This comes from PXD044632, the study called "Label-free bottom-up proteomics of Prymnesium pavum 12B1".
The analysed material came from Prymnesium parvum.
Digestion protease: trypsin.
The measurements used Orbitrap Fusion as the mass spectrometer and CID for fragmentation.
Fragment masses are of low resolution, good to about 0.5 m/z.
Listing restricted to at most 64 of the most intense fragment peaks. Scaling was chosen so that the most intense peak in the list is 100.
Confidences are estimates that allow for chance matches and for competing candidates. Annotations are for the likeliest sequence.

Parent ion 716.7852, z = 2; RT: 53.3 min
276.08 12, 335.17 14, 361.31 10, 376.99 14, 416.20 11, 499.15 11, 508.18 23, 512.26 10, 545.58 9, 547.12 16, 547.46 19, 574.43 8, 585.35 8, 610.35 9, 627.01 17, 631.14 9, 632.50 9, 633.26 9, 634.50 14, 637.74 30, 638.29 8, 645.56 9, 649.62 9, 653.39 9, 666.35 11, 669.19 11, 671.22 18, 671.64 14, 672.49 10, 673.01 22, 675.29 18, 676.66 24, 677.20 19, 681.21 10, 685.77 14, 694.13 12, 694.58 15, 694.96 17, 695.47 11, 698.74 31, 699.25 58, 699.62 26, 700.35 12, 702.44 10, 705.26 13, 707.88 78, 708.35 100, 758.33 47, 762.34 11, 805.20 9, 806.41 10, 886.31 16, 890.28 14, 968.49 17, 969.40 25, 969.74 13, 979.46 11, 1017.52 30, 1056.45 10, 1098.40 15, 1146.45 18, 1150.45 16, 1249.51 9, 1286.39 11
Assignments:
mz,ion
376.99,y3
508.18,y4
671.22,y5
758.33,y6
886.31,y7
1017.52,y8
1146.45,y9
637.74,y10²⁺
416.20,b4
547.12,b5
675.29,b6
762.34,b7
1056.45,b9
1286.39,b11
707.88,prec-H2O²⁺
Best match: SAQEMQSYMDDK [99%]
Monoisotopic mass: 1431.5646 Da
Explained intensity: 31%
Backbone bonds with an ion: 9 of 11
Source protein: Thioredoxin domain-containing protein (AB1Y20_020580, A0AB34JYF8)
Neutral mass: 1431.556 Da
Residues the ladder does not order: S1-A2